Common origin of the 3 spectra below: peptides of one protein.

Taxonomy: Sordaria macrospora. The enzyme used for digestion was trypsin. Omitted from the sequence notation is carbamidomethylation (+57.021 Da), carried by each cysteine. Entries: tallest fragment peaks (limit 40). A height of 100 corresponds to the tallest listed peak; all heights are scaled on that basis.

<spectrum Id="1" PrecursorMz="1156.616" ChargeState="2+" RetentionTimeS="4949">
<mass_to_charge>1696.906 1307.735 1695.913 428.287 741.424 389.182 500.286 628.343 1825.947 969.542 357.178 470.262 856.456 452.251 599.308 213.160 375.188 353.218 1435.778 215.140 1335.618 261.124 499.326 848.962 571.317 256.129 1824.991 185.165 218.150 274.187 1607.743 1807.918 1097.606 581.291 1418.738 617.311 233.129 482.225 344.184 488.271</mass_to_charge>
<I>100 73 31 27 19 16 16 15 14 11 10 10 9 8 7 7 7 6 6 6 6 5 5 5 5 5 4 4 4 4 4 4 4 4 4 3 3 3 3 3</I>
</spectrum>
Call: SSVTLEPYQPLQLDIGAPEVR [firm]
Identified fragments: TL internal = 215.140, PY-CO internal = 233.129, b_3-H2O+ = 256.129, PY internal = 261.124, y_2+ = 274.187, TLE internal = 344.184, b_4-H2O+ = 357.178, b_4+ = 375.188, PYQ internal = 389.182, b_5-H2O+ = 470.262, b_5+ = 488.271, y_4+ = 500.286, y_5+ = 571.317, b_6-H2O+ = 599.308, b_6+ = 617.311, y_6+ = 628.343, y_7+ = 741.424, y_8+ = 856.456, y_9+ = 969.542, y_10+ = 1097.606, y_12+ = 1307.735, y_13-NH3+ = 1418.738, y_13+ = 1435.778, y_15+ = 1695.913, y_16-NH3+ = 1807.918

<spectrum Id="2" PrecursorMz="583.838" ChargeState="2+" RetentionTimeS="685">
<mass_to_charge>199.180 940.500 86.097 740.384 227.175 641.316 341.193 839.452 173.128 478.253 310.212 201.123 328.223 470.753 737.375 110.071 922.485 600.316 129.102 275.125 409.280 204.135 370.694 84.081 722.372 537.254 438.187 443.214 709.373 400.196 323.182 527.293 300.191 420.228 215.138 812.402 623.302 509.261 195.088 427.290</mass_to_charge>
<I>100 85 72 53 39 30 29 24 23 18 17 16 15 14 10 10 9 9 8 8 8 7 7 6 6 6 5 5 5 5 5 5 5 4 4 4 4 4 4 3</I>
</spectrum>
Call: LITVVYHHGK [firm]
Identified fragments: Imm-K-NH3 = 84.081, Imm-L/I = 86.097, Imm-H = 110.071, y_1-H2O+ = 129.102, TV-CO internal = 173.128, HG internal = 195.088, a_2+ = 199.180, TV internal = 201.123, y_2+ = 204.135, IT internal = 215.138, b_2+ = 227.175, HH internal = 275.125, TVV internal = 300.191, b_3-H2O+ = 310.212, y_3-H2O+ = 323.182, b_3+ = 328.223, y_3+ = 341.193, y_6++ = 370.694, VYH internal = 400.196, b_4-H2O+ = 409.280, y_7++ = 420.228, b_4+ = 427.290, YHH internal = 438.187, y_8++ = 470.753, y_4+ = 478.253, y_9++ = 527.293, VYHH internal = 537.254, y_5+ = 641.316, y_6+ = 740.384, y_7+ = 839.452, y_8-H2O+ = 922.485, y_8+ = 940.500

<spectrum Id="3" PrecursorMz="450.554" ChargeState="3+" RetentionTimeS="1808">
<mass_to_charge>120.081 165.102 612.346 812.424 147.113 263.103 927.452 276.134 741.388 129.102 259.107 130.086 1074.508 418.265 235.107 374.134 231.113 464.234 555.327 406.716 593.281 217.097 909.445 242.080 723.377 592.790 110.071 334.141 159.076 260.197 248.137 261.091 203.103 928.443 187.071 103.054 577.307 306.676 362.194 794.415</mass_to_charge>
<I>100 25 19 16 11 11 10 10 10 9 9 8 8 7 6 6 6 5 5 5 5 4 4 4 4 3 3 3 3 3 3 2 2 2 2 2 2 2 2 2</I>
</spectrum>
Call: FQFDAEGHGTIK [firm]
Identified fragments: Imm-H = 110.071, Imm-F = 120.081, y_1-H2O+ = 129.102, y_1-NH3+ = 130.086, y_1+ = 147.113, GT internal = 159.076, DA internal = 187.071, FD-CO internal = 235.107, a_2+ = 248.137, b_2-NH3+ = 259.107, y_2+ = 260.197, FD internal = 263.103, b_2+ = 276.134, y_6++ = 306.676, FDA internal = 334.141, y_7-H2O++ = 362.194, y_8++ = 406.716, y_4+ = 418.265, y_9++ = 464.234, y_5+ = 555.327, y_11-H2O++ = 592.790, y_6+ = 612.346, y_7-H2O+ = 723.377, y_7+ = 741.388, y_8-H2O+ = 794.415, y_8+ = 812.424, y_9-H2O+ = 909.445, y_9+ = 927.452

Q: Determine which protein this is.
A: ubiquitinyl hydrolase 1 (SMACR_12609, A0A8S8ZXM1).

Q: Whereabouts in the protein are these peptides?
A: SSVTLEPYQPLQLDIGAPEVR (742-762), FQFDAEGHGTIK (811-822), LITVVYHHGK (860-869).

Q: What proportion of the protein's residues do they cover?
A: 43 of 1000 residues (4%).